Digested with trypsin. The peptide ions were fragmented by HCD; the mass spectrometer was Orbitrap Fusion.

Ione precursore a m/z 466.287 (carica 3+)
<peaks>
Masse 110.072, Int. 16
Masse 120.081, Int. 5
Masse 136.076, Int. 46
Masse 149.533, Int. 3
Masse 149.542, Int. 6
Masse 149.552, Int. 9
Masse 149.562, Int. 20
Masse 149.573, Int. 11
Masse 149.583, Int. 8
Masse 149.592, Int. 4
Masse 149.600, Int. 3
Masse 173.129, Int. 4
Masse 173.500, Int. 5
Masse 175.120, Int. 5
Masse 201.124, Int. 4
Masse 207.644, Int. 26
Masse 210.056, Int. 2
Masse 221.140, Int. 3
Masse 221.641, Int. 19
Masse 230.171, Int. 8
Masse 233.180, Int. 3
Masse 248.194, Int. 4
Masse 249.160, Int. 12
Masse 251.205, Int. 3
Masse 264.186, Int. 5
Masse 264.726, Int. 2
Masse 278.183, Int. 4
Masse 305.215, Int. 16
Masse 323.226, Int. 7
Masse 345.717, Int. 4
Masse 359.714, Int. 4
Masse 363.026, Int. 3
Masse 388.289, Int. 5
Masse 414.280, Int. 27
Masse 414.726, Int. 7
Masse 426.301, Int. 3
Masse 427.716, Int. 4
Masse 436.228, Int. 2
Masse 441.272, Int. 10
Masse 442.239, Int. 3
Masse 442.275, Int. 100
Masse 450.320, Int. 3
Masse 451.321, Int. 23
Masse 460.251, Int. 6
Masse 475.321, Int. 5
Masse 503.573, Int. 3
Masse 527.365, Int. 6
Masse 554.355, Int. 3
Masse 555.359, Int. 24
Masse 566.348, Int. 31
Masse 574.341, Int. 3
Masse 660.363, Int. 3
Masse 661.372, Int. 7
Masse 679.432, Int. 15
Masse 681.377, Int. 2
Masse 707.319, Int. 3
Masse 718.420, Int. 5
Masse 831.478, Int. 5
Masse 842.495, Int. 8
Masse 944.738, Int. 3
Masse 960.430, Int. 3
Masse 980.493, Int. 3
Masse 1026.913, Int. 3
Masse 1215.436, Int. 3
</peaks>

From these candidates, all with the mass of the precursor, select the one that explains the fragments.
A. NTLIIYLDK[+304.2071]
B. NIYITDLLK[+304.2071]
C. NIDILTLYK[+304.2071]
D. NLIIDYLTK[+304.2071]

NTLIIYLDK[+304.2071], option A.

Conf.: good, 90%
Annotated peaks:
136.076 immonium Y
305.215 whole tag
442.275 b4
451.321 y1
555.359 b5
566.348 y2
679.432 y3
718.420 b6
842.495 y4